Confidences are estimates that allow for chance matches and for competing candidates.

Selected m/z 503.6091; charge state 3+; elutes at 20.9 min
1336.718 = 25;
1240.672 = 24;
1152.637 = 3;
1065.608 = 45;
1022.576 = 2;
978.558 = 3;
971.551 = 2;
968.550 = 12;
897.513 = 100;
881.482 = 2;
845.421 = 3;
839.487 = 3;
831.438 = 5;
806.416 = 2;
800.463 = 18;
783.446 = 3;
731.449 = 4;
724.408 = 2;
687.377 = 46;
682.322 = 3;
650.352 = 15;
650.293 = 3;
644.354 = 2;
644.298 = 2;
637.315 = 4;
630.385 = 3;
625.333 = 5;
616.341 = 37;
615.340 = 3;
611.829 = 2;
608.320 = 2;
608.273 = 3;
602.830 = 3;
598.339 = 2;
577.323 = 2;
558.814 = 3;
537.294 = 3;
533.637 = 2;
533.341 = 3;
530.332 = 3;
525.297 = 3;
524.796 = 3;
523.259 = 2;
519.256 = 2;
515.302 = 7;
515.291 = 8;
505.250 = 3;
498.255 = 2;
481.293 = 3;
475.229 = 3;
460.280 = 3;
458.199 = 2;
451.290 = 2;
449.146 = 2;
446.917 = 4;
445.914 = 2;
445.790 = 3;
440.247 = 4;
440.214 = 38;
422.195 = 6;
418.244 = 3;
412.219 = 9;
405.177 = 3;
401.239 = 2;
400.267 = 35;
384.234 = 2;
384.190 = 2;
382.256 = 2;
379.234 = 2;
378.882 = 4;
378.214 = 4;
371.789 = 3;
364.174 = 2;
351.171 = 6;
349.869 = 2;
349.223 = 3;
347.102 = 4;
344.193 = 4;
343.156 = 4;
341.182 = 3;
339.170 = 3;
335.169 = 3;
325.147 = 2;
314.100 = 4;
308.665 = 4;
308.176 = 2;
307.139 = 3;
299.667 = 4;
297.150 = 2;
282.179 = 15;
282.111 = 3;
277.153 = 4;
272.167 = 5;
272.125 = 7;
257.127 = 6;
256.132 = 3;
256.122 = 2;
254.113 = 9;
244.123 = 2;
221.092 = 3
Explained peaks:
m/z 254.113: int. PSS-18
m/z 272.125: int. PSS
m/z 282.179: int. APL
m/z 299.667: y5-18^2
m/z 339.170: b4-18
m/z 341.182: int. DKP
m/z 344.193: y6^2
m/z 379.234: int. PAPL
m/z 382.256: y3-18
m/z 400.267: y3
m/z 440.214: int. PSSPA
m/z 498.255: int. PLATD
m/z 515.291: y4
m/z 524.796: y10-17^2
m/z 525.297: y10-17^2 13C
m/z 611.829: y12-17^2
m/z 616.341: y5
m/z 687.377: y6
m/z 800.463: y7
m/z 897.513: y8
m/z 968.550: y9
m/z 1065.608: y10
m/z 1152.637: y11
m/z 1336.718: y13
Assignment: TAPSSPAPLATDKPR, very strong, 99%
Modified residues: none
Elemental formula: C65H109N19O22
Bond coverage: 10 of 14
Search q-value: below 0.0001
From protein: Inositol ABC transport system, permease protein IatP (iatP, A0A0H3C5V7)
Location: 2-16
Protein's organism: Caulobacter vibrioides
Residues the ladder does not order: T1-A2, P3-S4, K13-R15

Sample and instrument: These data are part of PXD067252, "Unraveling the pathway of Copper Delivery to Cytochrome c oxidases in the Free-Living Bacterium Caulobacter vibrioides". The sample under study is from Caulobacter vibrioides NA1000. The sample: strain: NA1000; material: whole cells. Digestion: trypsin. Data acquired on timsTOF Pro.